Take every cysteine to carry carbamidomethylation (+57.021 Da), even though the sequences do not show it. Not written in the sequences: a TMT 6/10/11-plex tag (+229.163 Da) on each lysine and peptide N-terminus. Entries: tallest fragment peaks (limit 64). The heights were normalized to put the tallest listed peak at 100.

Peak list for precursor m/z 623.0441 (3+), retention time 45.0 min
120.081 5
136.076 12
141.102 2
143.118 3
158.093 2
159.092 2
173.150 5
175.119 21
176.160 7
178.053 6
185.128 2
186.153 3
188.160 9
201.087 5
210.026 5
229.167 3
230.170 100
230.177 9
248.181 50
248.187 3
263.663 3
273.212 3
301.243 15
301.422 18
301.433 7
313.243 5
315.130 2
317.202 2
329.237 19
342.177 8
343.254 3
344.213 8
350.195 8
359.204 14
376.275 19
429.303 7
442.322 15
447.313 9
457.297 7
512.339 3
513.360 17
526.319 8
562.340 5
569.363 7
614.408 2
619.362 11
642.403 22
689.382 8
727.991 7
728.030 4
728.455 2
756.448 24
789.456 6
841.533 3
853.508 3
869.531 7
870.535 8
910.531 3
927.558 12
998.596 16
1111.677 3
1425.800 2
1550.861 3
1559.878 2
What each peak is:
175.119 → y1
359.204 → y3
870.535 → y6
927.558 → y7
998.596 → y8
1111.677 → y9
1425.800 → y12
329.237 → b1
442.322 → b2
513.360 → b3
642.403 → b4
756.448 → b5
869.531 → b6
158.093 → y1-NH3
342.177 → y3-NH3
853.508 → y6-NH3
910.531 → y7-NH3
301.243 → a1
614.408 → a4
728.455 → a5
841.533 → a6
315.130 → int. AEN
512.339 → int. PGK
569.363 → int. GPGK
230.170 → intact tag
Shortlist: {"VLAENLAGPGKPSR": "99%"}
Elemental formula: C77[13C]8H145N21[15N]2O23; Theoretical neutral mass: 1866.1093 Da; Error: +0.6 ppm; From protein: Titin (Ttn, A2ASS6); Position in protein: 15746-15759; Residues whose order the peaks leave open: P9-K11, P12-S13

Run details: Organism of origin: Mus musculus. Recorded for this sample: run type: fraction series; material: hippocampus; time: 12 months of age; extract: RIPA-insoluble fraction (8 M urea, 2% SDS); tmt mix: wild type and N40K transgenic; fraction: 33. Digestion enzyme: trypsin. Instrument: Q Exactive HF; fragmentation: HCD.